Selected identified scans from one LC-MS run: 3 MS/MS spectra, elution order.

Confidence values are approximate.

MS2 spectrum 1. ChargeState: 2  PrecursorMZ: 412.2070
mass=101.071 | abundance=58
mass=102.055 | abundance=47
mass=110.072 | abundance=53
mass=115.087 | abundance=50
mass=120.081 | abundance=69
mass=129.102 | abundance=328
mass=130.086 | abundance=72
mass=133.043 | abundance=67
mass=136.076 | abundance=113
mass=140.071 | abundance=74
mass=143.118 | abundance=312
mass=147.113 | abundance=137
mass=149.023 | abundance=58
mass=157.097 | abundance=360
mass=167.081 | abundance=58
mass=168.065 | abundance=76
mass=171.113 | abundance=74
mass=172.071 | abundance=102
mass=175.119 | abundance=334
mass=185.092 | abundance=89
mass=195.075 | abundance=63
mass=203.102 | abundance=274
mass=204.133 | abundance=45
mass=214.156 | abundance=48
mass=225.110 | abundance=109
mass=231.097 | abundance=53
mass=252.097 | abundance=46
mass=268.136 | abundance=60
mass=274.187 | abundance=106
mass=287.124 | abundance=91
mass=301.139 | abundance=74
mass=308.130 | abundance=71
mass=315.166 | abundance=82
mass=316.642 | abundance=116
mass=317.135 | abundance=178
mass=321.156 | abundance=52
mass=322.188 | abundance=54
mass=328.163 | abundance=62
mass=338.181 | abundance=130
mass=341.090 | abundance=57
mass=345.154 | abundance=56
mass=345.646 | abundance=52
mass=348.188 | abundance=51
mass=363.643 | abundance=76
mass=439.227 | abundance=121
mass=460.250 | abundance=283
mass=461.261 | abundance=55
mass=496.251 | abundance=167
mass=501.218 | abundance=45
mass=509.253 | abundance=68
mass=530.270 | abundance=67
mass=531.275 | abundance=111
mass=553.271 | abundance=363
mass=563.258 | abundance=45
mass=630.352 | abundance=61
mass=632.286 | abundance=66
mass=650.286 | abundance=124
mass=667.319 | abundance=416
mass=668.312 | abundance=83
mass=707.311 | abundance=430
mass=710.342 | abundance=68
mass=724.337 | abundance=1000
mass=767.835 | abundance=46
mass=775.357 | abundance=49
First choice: VGNGGTYR
Probability: 0.99
Theoretical neutral mass: 822.3984 Da
Precursor error: +1.3 ppm
Bonds covered: 7 of 7
Ions assigned:
mass=101.071 | abundance=58 | ann=?
mass=102.055 | abundance=47 | ann=?
mass=110.072 | abundance=53 | ann=?
mass=115.087 | abundance=50 | ann=?
mass=120.081 | abundance=69 | ann=?
mass=129.102 | abundance=328 | ann=a2
mass=130.086 | abundance=72 | ann=?
mass=133.043 | abundance=67 | ann=?
mass=136.076 | abundance=113 | ann=Imm-Y
mass=140.071 | abundance=74 | ann=?
mass=143.118 | abundance=312 | ann=?
mass=147.113 | abundance=137 | ann=?
mass=149.023 | abundance=58 | ann=?
mass=157.097 | abundance=360 | ann=b2
mass=167.081 | abundance=58 | ann=?
mass=168.065 | abundance=76 | ann=?
mass=171.113 | abundance=74 | ann=?
mass=172.071 | abundance=102 | ann=GN internal
mass=175.119 | abundance=334 | ann=y1
mass=185.092 | abundance=89 | ann=?
mass=195.075 | abundance=63 | ann=?
mass=203.102 | abundance=274 | ann=?
mass=204.133 | abundance=45 | ann=?
mass=214.156 | abundance=48 | ann=?
mass=225.110 | abundance=109 | ann=?
mass=231.097 | abundance=53 | ann=?
mass=252.097 | abundance=46 | ann=?
mass=268.136 | abundance=60 | ann=y5-H2O++
mass=274.187 | abundance=106 | ann=?
mass=287.124 | abundance=91 | ann=?
mass=301.139 | abundance=74 | ann=?
mass=308.130 | abundance=71 | ann=?
mass=315.166 | abundance=82 | ann=?
mass=316.642 | abundance=116 | ann=?
mass=317.135 | abundance=178 | ann=?
mass=321.156 | abundance=52 | ann=y2-NH3
mass=322.188 | abundance=54 | ann=?
mass=328.163 | abundance=62 | ann=b4
mass=338.181 | abundance=130 | ann=y2
mass=341.090 | abundance=57 | ann=?
mass=345.154 | abundance=56 | ann=?
mass=345.646 | abundance=52 | ann=?
mass=348.188 | abundance=51 | ann=?
mass=363.643 | abundance=76 | ann=?
mass=439.227 | abundance=121 | ann=y3
mass=460.250 | abundance=283 | ann=?
mass=461.261 | abundance=55 | ann=?
mass=496.251 | abundance=167 | ann=y4
mass=501.218 | abundance=45 | ann=?
mass=509.253 | abundance=68 | ann=?
mass=530.270 | abundance=67 | ann=?
mass=531.275 | abundance=111 | ann=?
mass=553.271 | abundance=363 | ann=y5
mass=563.258 | abundance=45 | ann=?
mass=630.352 | abundance=61 | ann=?
mass=632.286 | abundance=66 | ann=?
mass=650.286 | abundance=124 | ann=y6-NH3
mass=667.319 | abundance=416 | ann=y6
mass=668.312 | abundance=83 | ann=?
mass=707.311 | abundance=430 | ann=y7-NH3
mass=710.342 | abundance=68 | ann=?
mass=724.337 | abundance=1000 | ann=y7
mass=767.835 | abundance=46 | ann=?
mass=775.357 | abundance=49 | ann=?

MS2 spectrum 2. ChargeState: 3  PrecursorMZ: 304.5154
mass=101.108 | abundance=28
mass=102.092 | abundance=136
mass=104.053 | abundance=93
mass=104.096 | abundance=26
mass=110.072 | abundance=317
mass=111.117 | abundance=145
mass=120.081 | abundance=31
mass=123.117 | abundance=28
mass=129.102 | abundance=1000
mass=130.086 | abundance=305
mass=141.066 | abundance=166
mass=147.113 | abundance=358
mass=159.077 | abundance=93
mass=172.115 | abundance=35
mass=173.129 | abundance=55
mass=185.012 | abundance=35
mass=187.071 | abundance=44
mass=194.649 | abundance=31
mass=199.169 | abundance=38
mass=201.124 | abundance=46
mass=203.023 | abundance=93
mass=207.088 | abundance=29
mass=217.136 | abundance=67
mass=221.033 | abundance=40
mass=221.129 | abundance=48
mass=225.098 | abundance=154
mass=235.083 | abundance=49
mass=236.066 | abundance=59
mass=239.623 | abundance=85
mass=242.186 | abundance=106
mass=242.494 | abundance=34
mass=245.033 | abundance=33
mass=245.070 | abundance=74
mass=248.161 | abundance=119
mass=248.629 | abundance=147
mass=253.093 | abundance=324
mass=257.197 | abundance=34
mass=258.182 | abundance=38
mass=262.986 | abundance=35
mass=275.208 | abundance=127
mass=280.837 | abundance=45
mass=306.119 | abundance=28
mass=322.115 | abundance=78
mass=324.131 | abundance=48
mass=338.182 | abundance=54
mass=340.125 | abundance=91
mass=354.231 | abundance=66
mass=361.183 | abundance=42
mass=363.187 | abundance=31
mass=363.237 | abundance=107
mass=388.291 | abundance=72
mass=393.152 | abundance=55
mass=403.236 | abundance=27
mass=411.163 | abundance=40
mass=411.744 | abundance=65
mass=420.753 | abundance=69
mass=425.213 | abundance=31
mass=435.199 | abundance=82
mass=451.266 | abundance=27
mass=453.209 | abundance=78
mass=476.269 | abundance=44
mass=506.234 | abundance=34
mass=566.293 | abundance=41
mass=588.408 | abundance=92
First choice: ADHSLLKK
Probability: 0.99
Theoretical neutral mass: 910.5236 Da
Precursor error: +0.8 ppm
Bonds covered: 7 of 7
Ions assigned:
mass=101.108 | abundance=28 | ann=Imm-K
mass=102.092 | abundance=136 | ann=?
mass=104.053 | abundance=93 | ann=?
mass=104.096 | abundance=26 | ann=?
mass=110.072 | abundance=317 | ann=Imm-H
mass=111.117 | abundance=145 | ann=?
mass=120.081 | abundance=31 | ann=?
mass=123.117 | abundance=28 | ann=?
mass=129.102 | abundance=1000 | ann=y1-H2O
mass=130.086 | abundance=305 | ann=y1-NH3
mass=141.066 | abundance=166 | ann=?
mass=147.113 | abundance=358 | ann=y1
mass=159.077 | abundance=93 | ann=a2
mass=172.115 | abundance=35 | ann=?
mass=173.129 | abundance=55 | ann=?
mass=185.012 | abundance=35 | ann=?
mass=187.071 | abundance=44 | ann=b2
mass=194.649 | abundance=31 | ann=y3++
mass=199.169 | abundance=38 | ann=?
mass=201.124 | abundance=46 | ann=?
mass=203.023 | abundance=93 | ann=?
mass=207.088 | abundance=29 | ann=?
mass=217.136 | abundance=67 | ann=?
mass=221.033 | abundance=40 | ann=?
mass=221.129 | abundance=48 | ann=?
mass=225.098 | abundance=154 | ann=?
mass=235.083 | abundance=49 | ann=?
mass=236.066 | abundance=59 | ann=?
mass=239.623 | abundance=85 | ann=?
mass=242.186 | abundance=106 | ann=?
mass=242.494 | abundance=34 | ann=y6+++
mass=245.033 | abundance=33 | ann=?
mass=245.070 | abundance=74 | ann=?
mass=248.161 | abundance=119 | ann=?
mass=248.629 | abundance=147 | ann=?
mass=253.093 | abundance=324 | ann=?
mass=257.197 | abundance=34 | ann=y2-H2O
mass=258.182 | abundance=38 | ann=y2-NH3
mass=262.986 | abundance=35 | ann=?
mass=275.208 | abundance=127 | ann=y2
mass=280.837 | abundance=45 | ann=y7+++
mass=306.119 | abundance=28 | ann=b3-H2O
mass=322.115 | abundance=78 | ann=DHS-H2O internal
mass=324.131 | abundance=48 | ann=b3
mass=338.182 | abundance=54 | ann=HSL internal
mass=340.125 | abundance=91 | ann=DHS internal
mass=354.231 | abundance=66 | ann=y6-H2O++
mass=361.183 | abundance=42 | ann=?
mass=363.187 | abundance=31 | ann=?
mass=363.237 | abundance=107 | ann=y6++
mass=388.291 | abundance=72 | ann=y3
mass=393.152 | abundance=55 | ann=b4-H2O
mass=403.236 | abundance=27 | ann=?
mass=411.163 | abundance=40 | ann=b4
mass=411.744 | abundance=65 | ann=y7-H2O++
mass=420.753 | abundance=69 | ann=y7++
mass=425.213 | abundance=31 | ann=?
mass=435.199 | abundance=82 | ann=?
mass=451.266 | abundance=27 | ann=HSLL internal
mass=453.209 | abundance=78 | ann=DHSL internal
mass=476.269 | abundance=44 | ann=?
mass=506.234 | abundance=34 | ann=b5-H2O
mass=566.293 | abundance=41 | ann=?
mass=588.408 | abundance=92 | ann=y5

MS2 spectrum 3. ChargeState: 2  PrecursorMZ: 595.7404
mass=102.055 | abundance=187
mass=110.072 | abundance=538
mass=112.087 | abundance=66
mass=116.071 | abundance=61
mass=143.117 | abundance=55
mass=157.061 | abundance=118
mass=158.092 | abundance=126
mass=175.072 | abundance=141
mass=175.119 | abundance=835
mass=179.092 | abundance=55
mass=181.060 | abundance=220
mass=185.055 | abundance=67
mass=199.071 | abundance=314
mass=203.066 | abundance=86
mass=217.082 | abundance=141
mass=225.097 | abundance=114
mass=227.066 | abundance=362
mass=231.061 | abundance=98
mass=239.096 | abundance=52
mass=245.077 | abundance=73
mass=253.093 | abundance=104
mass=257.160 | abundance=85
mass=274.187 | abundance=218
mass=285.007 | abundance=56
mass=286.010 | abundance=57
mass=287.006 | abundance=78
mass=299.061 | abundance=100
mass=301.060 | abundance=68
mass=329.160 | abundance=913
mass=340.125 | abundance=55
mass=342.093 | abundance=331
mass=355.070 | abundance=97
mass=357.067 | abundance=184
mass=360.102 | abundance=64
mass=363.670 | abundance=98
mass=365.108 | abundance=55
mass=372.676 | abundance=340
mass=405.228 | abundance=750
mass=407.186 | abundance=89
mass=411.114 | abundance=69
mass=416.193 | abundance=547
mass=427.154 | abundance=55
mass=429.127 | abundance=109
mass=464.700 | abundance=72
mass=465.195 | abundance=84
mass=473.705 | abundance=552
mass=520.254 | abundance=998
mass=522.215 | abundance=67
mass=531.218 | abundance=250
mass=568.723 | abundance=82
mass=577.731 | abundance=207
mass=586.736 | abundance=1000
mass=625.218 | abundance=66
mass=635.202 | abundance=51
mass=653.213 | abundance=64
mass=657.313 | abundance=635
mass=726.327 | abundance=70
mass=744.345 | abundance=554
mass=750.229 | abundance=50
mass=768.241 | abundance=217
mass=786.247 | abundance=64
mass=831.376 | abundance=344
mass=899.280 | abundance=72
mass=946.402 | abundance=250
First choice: EDDSSHDMVR
Probability: 0.99
Theoretical neutral mass: 1189.4670 Da
Precursor error: -0.6 ppm
Bonds covered: 9 of 9
Protein match: EGF-like domain-containing protein (LOC106606371, A0A1S3S0Q1)
Location: 324-333
Ions assigned:
mass=102.055 | abundance=187 | ann=a1
mass=110.072 | abundance=538 | ann=Imm-H
mass=112.087 | abundance=66 | ann=Imm-R-NH3
mass=116.071 | abundance=61 | ann=?
mass=143.117 | abundance=55 | ann=?
mass=157.061 | abundance=118 | ann=SS-H2O internal
mass=158.092 | abundance=126 | ann=y1-NH3
mass=175.072 | abundance=141 | ann=SS internal
mass=175.119 | abundance=835 | ann=y1
mass=179.092 | abundance=55 | ann=?
mass=181.060 | abundance=220 | ann=?
mass=185.055 | abundance=67 | ann=DS-H2O internal
mass=199.071 | abundance=314 | ann=?
mass=203.066 | abundance=86 | ann=DS internal
mass=217.082 | abundance=141 | ann=a2
mass=225.097 | abundance=114 | ann=SH internal
mass=227.066 | abundance=362 | ann=b2-H2O
mass=231.061 | abundance=98 | ann=DD internal
mass=239.096 | abundance=52 | ann=?
mass=245.077 | abundance=73 | ann=b2
mass=253.093 | abundance=104 | ann=HD internal
mass=257.160 | abundance=85 | ann=y2-NH3
mass=274.187 | abundance=218 | ann=y2
mass=285.007 | abundance=56 | ann=?
mass=286.010 | abundance=57 | ann=?
mass=287.006 | abundance=78 | ann=?
mass=299.061 | abundance=100 | ann=?
mass=301.060 | abundance=68 | ann=?
mass=329.160 | abundance=913 | ann=y5++
mass=340.125 | abundance=55 | ann=SHD internal
mass=342.093 | abundance=331 | ann=b3-H2O
mass=355.070 | abundance=97 | ann=?
mass=357.067 | abundance=184 | ann=?
mass=360.102 | abundance=64 | ann=b3
mass=363.670 | abundance=98 | ann=y6-H2O++
mass=365.108 | abundance=55 | ann=?
mass=372.676 | abundance=340 | ann=y6++
mass=405.228 | abundance=750 | ann=y3
mass=407.186 | abundance=89 | ann=y7-H2O++
mass=411.114 | abundance=69 | ann=?
mass=416.193 | abundance=547 | ann=y7++
mass=427.154 | abundance=55 | ann=DSSH internal
mass=429.127 | abundance=109 | ann=b4-H2O
mass=464.700 | abundance=72 | ann=y8-H2O++
mass=465.195 | abundance=84 | ann=y8-NH3++
mass=473.705 | abundance=552 | ann=y8++
mass=520.254 | abundance=998 | ann=y4
mass=522.215 | abundance=67 | ann=y9-H2O++
mass=531.218 | abundance=250 | ann=y9++
mass=568.723 | abundance=82 | ann=?
mass=577.731 | abundance=207 | ann=?
mass=586.736 | abundance=1000 | ann=precursor-H2O++
mass=625.218 | abundance=66 | ann=?
mass=635.202 | abundance=51 | ann=?
mass=653.213 | abundance=64 | ann=b6-H2O
mass=657.313 | abundance=635 | ann=y5
mass=726.327 | abundance=70 | ann=?
mass=744.345 | abundance=554 | ann=y6
mass=750.229 | abundance=50 | ann=?
mass=768.241 | abundance=217 | ann=b7-H2O
mass=786.247 | abundance=64 | ann=b7
mass=831.376 | abundance=344 | ann=y7
mass=899.280 | abundance=72 | ann=b8-H2O
mass=946.402 | abundance=250 | ann=y8

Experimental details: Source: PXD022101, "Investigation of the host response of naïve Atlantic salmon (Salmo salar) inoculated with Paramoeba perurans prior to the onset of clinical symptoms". The sample comes from Salmo salar. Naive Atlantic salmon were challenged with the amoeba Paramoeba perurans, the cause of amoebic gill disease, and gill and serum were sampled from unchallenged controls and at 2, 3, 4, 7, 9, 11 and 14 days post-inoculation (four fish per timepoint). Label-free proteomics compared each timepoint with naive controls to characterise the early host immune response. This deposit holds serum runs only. Proteins were subjected to digestion with trypsin. Instrument: Q Exactive, HCD.